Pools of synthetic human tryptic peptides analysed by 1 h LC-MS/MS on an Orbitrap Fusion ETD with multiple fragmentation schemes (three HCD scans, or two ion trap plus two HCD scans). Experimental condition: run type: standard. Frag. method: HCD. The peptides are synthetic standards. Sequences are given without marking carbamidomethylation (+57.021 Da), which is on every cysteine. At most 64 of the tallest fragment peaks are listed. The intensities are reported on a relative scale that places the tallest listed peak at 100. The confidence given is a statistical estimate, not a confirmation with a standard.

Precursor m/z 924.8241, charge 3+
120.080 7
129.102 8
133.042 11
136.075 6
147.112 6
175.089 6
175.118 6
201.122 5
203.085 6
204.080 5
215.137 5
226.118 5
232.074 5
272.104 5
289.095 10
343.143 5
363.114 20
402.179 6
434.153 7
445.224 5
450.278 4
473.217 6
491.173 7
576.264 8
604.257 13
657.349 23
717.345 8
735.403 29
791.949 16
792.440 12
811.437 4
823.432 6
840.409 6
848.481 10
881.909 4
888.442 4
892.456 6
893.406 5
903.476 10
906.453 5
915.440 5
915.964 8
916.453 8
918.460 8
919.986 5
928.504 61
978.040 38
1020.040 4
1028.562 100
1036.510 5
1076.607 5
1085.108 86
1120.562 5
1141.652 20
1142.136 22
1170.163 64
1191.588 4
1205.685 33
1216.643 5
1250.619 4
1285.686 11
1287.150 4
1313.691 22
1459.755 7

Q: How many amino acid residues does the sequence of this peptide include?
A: It contains 25 residues.

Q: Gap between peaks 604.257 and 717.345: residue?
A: Gap of 113.088 observed, consistent with residue mass 113.084 for leucine or isoleucine (L/I).

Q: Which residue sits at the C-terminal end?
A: The residue is arginine (R).

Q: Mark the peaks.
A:
133.042: imm C(cam)
175.089: a2
175.118: y1
201.122: int(TV)
203.085: b2
204.080: int(AC-CO)
215.137: int(LT)
226.118: int(PQ)
232.074: int(AC)
289.095: int(CAG)
363.114: b3
402.179: int(CAGL)
434.153: b4
491.173: b5
576.264: a6
604.257: b6
657.349: y12 2+
717.345: b7
735.403: y13 2+
791.949: y14 2+
823.432: y7
848.481: y15 2+
919.986: y16-NH3 2+
928.504: y16 2+
978.040: y17 2+
1020.040: y18-NH3 2+
1028.562: y18 2+
1076.607: y19-NH3 2+
1085.108: y19 2+
1141.652: y20 2+
1170.163: y21 2+
1205.685: y22 2+
1216.643: y11
1285.686: y23 2+
1313.691: y12
1459.755: b13

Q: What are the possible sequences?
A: MACAGLLTVCLLRPPAPQPQPQTPR, probability 0.99

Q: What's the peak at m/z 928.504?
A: m/z 928.504 corresponds to y16 2+, i.e. the last 16 residues (CLLRPPAPQPQPQTPR), charge 2+.

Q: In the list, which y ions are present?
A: y1, y7, y11, y12, y13, y14, y15, y16, y17, y18, y19, y20, y21, y22 and y23.

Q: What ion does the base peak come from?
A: Peak at m/z 1028.562, assigned y18 2+: the last 18 residues (TVCLLRPPAPQPQPQTPR), charge 2+.

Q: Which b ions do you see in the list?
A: b2, b3, b4, b5, b6, b7 and b13.